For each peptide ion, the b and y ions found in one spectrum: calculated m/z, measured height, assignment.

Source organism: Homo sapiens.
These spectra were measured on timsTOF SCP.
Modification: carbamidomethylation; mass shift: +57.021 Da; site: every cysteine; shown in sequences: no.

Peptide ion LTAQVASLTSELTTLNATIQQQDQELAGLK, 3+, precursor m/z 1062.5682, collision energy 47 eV
317.218 100 y3
388.255 58 y4
414.235 79 b4
501.267 56 y9++
501.340 80 y5
513.303 82 b5
565.296 97 y10++
584.340 53 b6
629.325 60 y11++
630.382 47 y6
671.372 65 b7
685.867 26 y12++
736.391 98 y13++
758.441 49 y7
771.910 72 y14++
784.456 26 b8
873.468 38 y8
885.473 12 y16++
885.504 47 b9
972.536 36 b10
1001.526 44 y9
1101.579 78 b11
1129.585 51 y10
1214.663 47 b12
1257.643 29 y11
1416.758 58 b14

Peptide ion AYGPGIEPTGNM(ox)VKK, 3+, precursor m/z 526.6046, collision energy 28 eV
374.276 66 y3
445.742 100 y8++
446.203 48 b5
521.312 50 y4
559.287 47 b6
595.316 71 y11++
643.842 53 y12++
672.353 89 y13++
692.376 60 y6
753.885 60 y14++
890.476 33 y8
1019.519 44 y9

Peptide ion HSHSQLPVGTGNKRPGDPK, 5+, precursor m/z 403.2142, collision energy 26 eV
244.166 62 y2
289.128 100 b5++
345.670 58 b6++
362.157 89 b3
394.196 32 b7++
399.235 90 y7++
443.730 73 b8++
449.189 55 b4
563.802 53 y11++
577.248 51 b5
690.332 64 b6
968.527 24 y9
1069.575 33 y10
1126.596 69 y11

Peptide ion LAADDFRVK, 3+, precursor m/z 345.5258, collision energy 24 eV
275.179 84 y4++
402.282 51 y3
425.725 70 y7++
461.243 92 y8++
549.351 100 y4
633.288 82 b6
664.378 52 y5
779.405 82 y6
850.442 41 y7

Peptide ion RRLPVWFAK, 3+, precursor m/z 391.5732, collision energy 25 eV
311.711 62 b5++
365.218 22 y3
404.751 81 b6++
478.285 100 b7++
513.803 38 b8++
622.415 42 b5
650.366 55 y5
808.494 51 b6

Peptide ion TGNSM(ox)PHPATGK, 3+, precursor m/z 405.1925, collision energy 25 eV
305.182 50 y3
305.669 66 y6++
354.195 100 y7++
376.219 53 y4
471.229 41 y9++
473.272 69 y5
528.251 59 y10++
556.761 66 y11++
610.331 41 y6
707.383 50 y7
854.419 30 y8

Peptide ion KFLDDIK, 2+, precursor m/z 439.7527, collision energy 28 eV
260.197 49 y2
276.171 49 b2
375.224 60 y3
389.255 88 b3
490.251 70 y4
504.282 36 b4
603.335 100 y5
619.309 73 b5
732.393 44 b6
750.403 81 y6

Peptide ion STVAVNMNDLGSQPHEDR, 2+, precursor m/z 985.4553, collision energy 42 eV
359.193 69 b4
572.304 69 b6
653.300 55 y5
1038.496 100 y9
1045.498 37 b10
1267.566 40 y11
1551.722 7 b15

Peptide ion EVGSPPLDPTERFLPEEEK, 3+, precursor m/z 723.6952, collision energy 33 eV
276.155 33 y2
373.172 39 b4
470.225 77 b5
567.277 16 b6
631.293 17 y5
680.361 48 b7
687.849 59 y11++
713.354 13 b13++
801.904 63 y13++
818.422 4 b15++
850.430 90 y14++
892.441 22 b9
898.957 100 y15++
942.473 34 y16++
947.465 36 b17++
970.984 30 y17++
1047.547 21 y8